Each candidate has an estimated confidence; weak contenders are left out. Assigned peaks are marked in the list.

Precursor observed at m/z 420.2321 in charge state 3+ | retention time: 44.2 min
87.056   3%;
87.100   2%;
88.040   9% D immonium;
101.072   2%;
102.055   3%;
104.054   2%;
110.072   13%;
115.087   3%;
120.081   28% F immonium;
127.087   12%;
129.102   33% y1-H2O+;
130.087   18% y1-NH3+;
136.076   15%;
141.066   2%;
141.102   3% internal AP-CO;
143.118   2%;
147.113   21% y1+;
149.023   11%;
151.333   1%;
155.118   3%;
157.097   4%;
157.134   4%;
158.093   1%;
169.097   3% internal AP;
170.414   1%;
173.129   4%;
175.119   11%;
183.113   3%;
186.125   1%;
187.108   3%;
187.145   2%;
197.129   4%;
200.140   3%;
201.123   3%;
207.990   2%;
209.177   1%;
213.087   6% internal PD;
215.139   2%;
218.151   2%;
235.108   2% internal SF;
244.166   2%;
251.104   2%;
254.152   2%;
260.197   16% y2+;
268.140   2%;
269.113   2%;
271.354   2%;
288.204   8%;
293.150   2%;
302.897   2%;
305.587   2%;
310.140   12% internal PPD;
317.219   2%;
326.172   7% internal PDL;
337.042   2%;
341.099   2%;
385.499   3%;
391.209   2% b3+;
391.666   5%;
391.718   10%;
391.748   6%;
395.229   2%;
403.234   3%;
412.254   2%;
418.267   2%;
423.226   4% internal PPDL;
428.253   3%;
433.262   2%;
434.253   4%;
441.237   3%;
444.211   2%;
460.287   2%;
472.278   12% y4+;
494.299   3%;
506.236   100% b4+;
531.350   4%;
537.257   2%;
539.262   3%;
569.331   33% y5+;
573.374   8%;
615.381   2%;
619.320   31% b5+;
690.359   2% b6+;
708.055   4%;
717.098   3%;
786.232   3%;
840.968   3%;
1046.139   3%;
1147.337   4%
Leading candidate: RSFDIAPPDLK - 99%
Modifications: none
Chemical formula: C57H91N15O17
Calculated mass: 1257.6717 Da
Precursor mass error: +2.2 ppm
Cleavages seen: 7 of 10
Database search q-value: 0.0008
Order taken from the database: R1-F3, P8-D9

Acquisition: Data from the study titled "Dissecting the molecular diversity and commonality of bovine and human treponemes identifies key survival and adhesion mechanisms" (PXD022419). Experimental condition: organism: Treponema phagedenis; material: cell pellet. For digestion, trypsin was used. Instrument for these spectra: Q Exactive.